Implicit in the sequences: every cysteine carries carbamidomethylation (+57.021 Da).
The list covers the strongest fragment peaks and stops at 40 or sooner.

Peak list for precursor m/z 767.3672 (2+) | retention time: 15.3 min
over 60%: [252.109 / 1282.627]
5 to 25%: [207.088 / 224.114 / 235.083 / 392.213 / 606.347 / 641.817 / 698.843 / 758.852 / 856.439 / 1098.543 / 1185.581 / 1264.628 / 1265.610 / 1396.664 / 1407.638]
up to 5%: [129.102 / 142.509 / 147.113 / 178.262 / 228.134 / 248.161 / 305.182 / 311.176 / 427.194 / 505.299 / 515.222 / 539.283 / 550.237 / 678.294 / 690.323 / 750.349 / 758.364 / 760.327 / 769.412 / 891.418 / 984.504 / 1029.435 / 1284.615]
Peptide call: HNPSNQSYTLSGTK (99%)
Modified residues: none
Calculated mass: 1532.7219 Da
Intensity explained: 88%
Cleavages seen: 13 of 13
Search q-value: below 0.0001
Protein: Glutaryl-CoA dehydrogenase, mitochondrial (Gcdh, Q60759)
Residues: 197-210
Species: Mus musculus
Neutral mass: 1532.720 Da
Stretches of unproven order: none
Identified fragments:
- 1282.627: y12
- 252.109: b2
- 235.083: b2-NH3
- 1396.664: y13
- 392.213: y4
- 224.114: a2
- 641.817: y12²⁺
- 1264.628: y12-H2O
- 606.347: y6
- 856.439: y8
- 1185.581: y11
- 1265.610: y12-NH3
- 698.843: y13²⁺
- 758.852: p-NH3²⁺
- 1098.543: y10
- 769.412: y7
- 147.113: y1
- 984.504: y9
- 505.299: y5
- 305.182: y3
- 678.294: b6
- 758.364: p-H2O²⁺
- 427.194: PSNQ internal
- 1029.435: b9
- 550.237: b5
- 129.102: y1-H2O
- 690.323: y13-NH3²⁺
- 515.222: b9²⁺
- 248.161: y2

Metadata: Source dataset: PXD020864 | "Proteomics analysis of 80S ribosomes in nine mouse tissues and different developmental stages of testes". The sample derives from Mus musculus. Sample conditions: material: kidney; time: adult; extract: 80S ribosome (monosome) proteins. The protease here was trypsin. Acquisition details: instrument Orbitrap Fusion Lumos, fragmentation HCD.